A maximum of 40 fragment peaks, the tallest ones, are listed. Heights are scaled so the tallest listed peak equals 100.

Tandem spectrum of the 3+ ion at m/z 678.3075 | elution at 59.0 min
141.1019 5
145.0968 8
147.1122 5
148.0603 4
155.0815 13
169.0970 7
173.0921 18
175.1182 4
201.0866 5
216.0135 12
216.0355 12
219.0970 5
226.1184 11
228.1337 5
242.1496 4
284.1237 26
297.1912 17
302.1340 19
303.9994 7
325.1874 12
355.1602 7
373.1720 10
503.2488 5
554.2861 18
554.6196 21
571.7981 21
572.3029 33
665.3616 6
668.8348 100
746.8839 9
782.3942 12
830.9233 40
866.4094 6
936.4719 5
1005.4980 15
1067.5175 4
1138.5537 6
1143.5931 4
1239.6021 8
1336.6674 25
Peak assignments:
147.1122	y1
373.1720	y3-NH3
Shortlist:
1) FHEFHSPALEDADFENK, probability 40%
2) other, probability 60%
Measured neutral mass: 2031.901 Da

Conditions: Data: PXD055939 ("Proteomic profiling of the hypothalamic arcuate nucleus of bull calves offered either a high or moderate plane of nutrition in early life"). The sample under study is from Bos taurus. The sample: material: hypothalamic arcuate nucleus. Peptides were generated by digestion with trypsin. Instrument: Q Exactive HF, HCD.